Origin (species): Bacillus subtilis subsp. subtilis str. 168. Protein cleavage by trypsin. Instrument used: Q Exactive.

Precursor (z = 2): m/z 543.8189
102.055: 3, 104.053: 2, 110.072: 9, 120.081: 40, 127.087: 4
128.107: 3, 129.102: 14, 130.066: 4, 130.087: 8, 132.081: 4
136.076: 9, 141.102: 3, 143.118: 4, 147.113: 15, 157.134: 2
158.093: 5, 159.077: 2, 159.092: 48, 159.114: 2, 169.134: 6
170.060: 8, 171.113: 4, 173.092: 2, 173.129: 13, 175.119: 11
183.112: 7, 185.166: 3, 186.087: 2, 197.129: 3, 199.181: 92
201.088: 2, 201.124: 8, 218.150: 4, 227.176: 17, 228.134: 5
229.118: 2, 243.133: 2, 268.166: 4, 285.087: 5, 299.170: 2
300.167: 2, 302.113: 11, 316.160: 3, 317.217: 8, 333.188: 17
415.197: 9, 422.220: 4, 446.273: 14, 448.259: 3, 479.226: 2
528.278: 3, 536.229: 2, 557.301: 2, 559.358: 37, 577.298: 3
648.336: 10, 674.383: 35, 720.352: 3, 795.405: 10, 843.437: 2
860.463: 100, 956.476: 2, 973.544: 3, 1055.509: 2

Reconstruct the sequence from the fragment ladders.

Precursor m/z 543.8189, charge 2+, neutral mass 1085.623 Da.

We read the y series from the C-terminus, starting from water plus a proton (19.018):
y1 175.119: +156.101 = R
y3 333.188: +158.069 = possibly A + S, or G + T
y4 446.273: +113.085 = L/I
y5 559.358: +113.085 = L/I
y6 674.383: +115.025 = D
y7 860.463: +186.080 = W
y8 973.544: +113.081 = L/I
From the final y ion to the whole peptide (MH+): 113.09 = L/I

With a proton (1.007) as the starting point, the b ladder from the N-terminus reads:
b2 227.176: +226.169 = maybe L/I + L/I
b4 528.278: +301.102 = possibly D + W

That gives LLWDLL[gap 158.069]R; these steps do not settle the rest. Leu and Ile weigh the same, so both are written L.

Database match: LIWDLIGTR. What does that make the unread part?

158.069: GT, 158.069 by calculation
The whole peptide comes to 1085.623 Da, against 1085.623 measured.

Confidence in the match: 99%
Explained peaks:
- IG-28 internal, 143.118
- y1-17, 158.093
- GT internal, 159.077
- imm(W), 159.092
- IG internal, 171.113
- y1, 175.119
- a2, 199.181
- DL-28 internal, 201.124
- b2, 227.176
- DL internal, 229.118
- WD internal, 302.113
- y3-17, 316.160
- y3, 333.188
- IWD internal, 415.197
- y7-17^2, 422.220
- y4, 446.273
- b4, 528.278
- y5, 559.358
- y6, 674.383
- y7-17, 843.437
- y7, 860.463
- y8, 973.544